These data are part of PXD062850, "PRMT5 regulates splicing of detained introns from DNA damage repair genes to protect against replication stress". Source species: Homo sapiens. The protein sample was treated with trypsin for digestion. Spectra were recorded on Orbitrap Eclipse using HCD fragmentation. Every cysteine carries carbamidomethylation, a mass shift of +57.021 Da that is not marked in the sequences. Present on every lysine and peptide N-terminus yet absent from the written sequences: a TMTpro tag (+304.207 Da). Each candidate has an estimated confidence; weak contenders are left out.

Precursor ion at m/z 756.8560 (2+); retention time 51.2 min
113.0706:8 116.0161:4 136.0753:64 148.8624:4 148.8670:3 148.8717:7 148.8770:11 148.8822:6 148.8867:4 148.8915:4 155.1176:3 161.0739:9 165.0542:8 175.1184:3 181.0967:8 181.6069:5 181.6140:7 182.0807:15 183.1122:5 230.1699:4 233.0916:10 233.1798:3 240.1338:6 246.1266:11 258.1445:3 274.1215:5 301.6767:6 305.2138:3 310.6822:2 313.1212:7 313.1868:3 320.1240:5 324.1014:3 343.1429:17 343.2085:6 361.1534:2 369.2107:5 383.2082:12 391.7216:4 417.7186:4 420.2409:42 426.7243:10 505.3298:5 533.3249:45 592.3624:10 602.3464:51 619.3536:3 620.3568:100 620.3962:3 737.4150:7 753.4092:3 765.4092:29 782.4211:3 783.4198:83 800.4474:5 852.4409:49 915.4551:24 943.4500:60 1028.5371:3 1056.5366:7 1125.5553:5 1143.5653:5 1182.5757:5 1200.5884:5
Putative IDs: {"DLSYCLSGMY": 0.99}
Chemical formula: C60[13C]7H102N12[15N]2O21S2
Precursor error: +0.9 ppm
Bond coverage: 9 of 9
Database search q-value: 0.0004
Source protein: Heterogeneous nuclear ribonucleoprotein F (HNRNPF, P52597)
Protein positions: 263-272
Organism: Homo sapiens
Observed mass: 1511.697 Da
Cleavage: one end was not made by the enzyme
Residues whose order the peaks leave open: none
Assigned peaks:
136.08 Imm-Y
182.08 y1
240.13 internal-LSG-H2O
246.13 internal-CL-CO
258.14 internal-LSG
274.12 internal-CL
305.21 intact tag
313.12 y2
324.10 internal-YC
343.14 internal-CLS-H2O
361.15 internal-CLS
420.24 b1
505.33 a2
533.32 b2
592.36 a3
602.35 b3-H2O
620.36 b3
765.41 b4-H2O
783.42 b4
915.46 a5
943.45 b5
1028.54 a6
1056.54 b6
1125.56 b7-H2O
1143.57 b7
1182.58 b8-H2O
1200.59 b8